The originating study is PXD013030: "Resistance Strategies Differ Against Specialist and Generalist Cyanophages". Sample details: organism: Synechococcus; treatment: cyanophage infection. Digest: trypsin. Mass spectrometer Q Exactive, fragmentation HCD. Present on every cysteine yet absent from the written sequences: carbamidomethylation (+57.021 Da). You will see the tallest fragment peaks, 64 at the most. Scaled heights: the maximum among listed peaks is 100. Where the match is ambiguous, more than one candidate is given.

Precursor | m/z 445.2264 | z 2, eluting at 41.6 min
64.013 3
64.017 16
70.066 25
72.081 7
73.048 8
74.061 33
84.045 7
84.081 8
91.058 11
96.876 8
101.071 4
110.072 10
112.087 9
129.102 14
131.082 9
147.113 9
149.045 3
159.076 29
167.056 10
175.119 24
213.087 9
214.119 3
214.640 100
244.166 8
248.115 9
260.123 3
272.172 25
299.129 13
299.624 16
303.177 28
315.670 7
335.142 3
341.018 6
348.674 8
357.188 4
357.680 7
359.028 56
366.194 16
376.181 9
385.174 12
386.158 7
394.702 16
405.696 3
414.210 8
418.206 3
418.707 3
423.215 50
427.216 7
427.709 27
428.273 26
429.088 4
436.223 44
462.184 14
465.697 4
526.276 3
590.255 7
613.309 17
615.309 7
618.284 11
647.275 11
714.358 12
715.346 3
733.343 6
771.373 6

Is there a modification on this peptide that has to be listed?
None.

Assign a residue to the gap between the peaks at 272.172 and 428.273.
The step is 156.101; arginine (R) has residue mass 156.101 and matches it.

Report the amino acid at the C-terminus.
The residue is arginine (R).

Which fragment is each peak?
m/z 175.119: y1
m/z 272.172: y2
m/z 428.273: y3
m/z 315.670: y5++
m/z 366.194: y6++
m/z 394.702: y7++
m/z 159.076: b2
m/z 260.123: b3
m/z 462.184: b5
m/z 618.284: b6
m/z 526.276: y4-NH3
m/z 613.309: y5-NH3
m/z 714.358: y6-NH3
m/z 357.188: y6-H2O++
m/z 357.680: y6-NH3++
m/z 771.373: y7-NH3
m/z 74.061: a1
m/z 131.082: a2
m/z 436.223: parent-H2O++
m/z 70.066: imm P
m/z 112.087: imm R-NH3

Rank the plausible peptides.
TGTSDRPR
ID confidence: 99%

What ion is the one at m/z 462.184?
The peak at m/z 462.184 belongs to b5, i.e. the first 5 residues (TGTSD), charge 1+.

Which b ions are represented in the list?
b2, b3, b5 and b6.

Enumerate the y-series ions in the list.
y1, y2, y3, y5, y6 and y7.

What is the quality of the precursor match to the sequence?
Referenced to the computed m/z of 445.2279, the error is -3.5 ppm.